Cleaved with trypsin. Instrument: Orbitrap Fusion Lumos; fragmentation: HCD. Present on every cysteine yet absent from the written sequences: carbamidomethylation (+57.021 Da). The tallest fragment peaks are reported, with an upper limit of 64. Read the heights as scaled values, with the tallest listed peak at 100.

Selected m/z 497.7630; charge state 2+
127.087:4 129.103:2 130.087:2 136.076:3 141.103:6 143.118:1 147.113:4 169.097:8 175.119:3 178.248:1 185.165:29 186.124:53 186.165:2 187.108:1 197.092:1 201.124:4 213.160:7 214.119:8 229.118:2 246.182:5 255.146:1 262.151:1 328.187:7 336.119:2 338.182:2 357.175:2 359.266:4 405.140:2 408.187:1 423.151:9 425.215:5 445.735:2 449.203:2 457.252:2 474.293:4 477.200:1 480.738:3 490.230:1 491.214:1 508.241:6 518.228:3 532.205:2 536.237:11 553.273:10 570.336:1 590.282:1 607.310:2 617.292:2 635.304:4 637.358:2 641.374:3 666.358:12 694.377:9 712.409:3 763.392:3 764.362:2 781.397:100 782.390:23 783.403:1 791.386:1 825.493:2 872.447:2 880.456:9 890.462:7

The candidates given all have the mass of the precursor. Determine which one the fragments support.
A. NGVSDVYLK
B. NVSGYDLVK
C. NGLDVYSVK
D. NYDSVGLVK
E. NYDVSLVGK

Candidate B: NVSGYDLVK.

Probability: 99%
Fragment annotation:
m/z 129.103: y1-H2O
m/z 130.087: y1-NH3
m/z 136.076: imm Y
m/z 147.113: y1
m/z 169.097: internal VS-H2O
m/z 186.124: a2
m/z 187.108: internal VS
m/z 197.092: b2-NH3
m/z 201.124: internal DL-CO
m/z 214.119: b2
m/z 229.118: internal DL
m/z 246.182: y2
m/z 336.119: internal GYD
m/z 359.266: y3
m/z 423.151: internal SGYD
m/z 449.203: internal GYDL
m/z 474.293: y4
m/z 637.358: y5
m/z 694.377: y6
m/z 763.392: y7-H2O
Probably co-isolated: LVDIQYSR/2 at m/z 497.27, with y1 175.119, b2 213.160, y2 262.151, b3 328.187, y3 425.215, y4 553.273, y5 666.358, y7 880.456